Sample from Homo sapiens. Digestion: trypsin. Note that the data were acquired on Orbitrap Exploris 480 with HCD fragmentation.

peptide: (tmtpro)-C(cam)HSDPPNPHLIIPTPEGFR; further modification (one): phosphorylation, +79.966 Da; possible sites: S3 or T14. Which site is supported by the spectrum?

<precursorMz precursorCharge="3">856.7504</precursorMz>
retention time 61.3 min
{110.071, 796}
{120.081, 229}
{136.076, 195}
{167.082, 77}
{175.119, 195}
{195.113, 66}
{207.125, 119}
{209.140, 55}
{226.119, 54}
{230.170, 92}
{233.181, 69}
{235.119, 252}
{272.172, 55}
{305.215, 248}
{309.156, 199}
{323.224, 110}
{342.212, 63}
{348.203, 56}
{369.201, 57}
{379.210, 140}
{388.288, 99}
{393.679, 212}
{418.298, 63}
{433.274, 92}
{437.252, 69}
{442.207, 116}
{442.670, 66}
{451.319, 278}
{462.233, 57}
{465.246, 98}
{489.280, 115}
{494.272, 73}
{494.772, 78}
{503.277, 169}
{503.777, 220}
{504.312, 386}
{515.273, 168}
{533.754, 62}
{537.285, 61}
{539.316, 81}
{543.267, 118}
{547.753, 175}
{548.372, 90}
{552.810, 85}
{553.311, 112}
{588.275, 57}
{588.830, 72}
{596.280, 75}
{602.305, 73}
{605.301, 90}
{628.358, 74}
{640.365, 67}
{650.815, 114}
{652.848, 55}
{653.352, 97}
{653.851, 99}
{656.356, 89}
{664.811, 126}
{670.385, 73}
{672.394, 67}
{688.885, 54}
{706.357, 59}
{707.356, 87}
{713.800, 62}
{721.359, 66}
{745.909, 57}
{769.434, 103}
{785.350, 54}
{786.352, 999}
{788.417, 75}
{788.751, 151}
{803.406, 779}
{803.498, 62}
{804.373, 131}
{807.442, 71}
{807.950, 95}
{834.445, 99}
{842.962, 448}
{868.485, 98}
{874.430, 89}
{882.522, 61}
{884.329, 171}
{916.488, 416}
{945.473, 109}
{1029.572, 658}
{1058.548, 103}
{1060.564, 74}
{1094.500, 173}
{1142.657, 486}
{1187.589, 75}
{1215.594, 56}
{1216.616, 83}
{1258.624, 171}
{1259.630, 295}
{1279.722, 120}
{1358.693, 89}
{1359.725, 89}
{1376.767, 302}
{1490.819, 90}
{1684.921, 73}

For y7 at 803.406, y9 at 1029.572 and y10 at 1142.657, S3 gives a match and placement on T14 gives none. Modified at S3: (tmtpro)-C(cam)HS(ph)DPPNPHLIIPTPEGFR.

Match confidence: very strong, 99%
Marked peaks:
175.119  y1
379.210  y3
605.301  y5
706.357  y6
803.406  y7
916.488  y8
1029.572  y9
1142.657  y10
1279.722  y11
640.365  y11 2+
1376.767  y12
688.885  y12 2+
1490.819  y13
745.909  y13 2+
1684.921  y15
842.962  y15 2+
465.246  b1
602.305  b2
884.329  b4
442.670  b4 2+
713.800  b9 2+
588.275  y5-NH3
786.352  b4-H3PO4
393.679  b4-H3PO4 2+
442.207  b5-H3PO4 2+
1094.500  b7-H3PO4
547.753  b7-H3PO4 2+
596.280  b8-H3PO4 2+
664.811  b9-H3PO4 2+
721.359  b10-H3PO4 2+
834.445  b12-H3PO4 2+
874.430  b12-H2O 2+
437.252  a1
195.113  internal PP
207.125  internal PH-CO
235.119  internal PH
309.156  internal PPN
348.203  internal PHL
543.267  internal PPNPH
656.356  internal PPNPHL
110.071  immonium H
120.081  immonium F
305.215  tag ion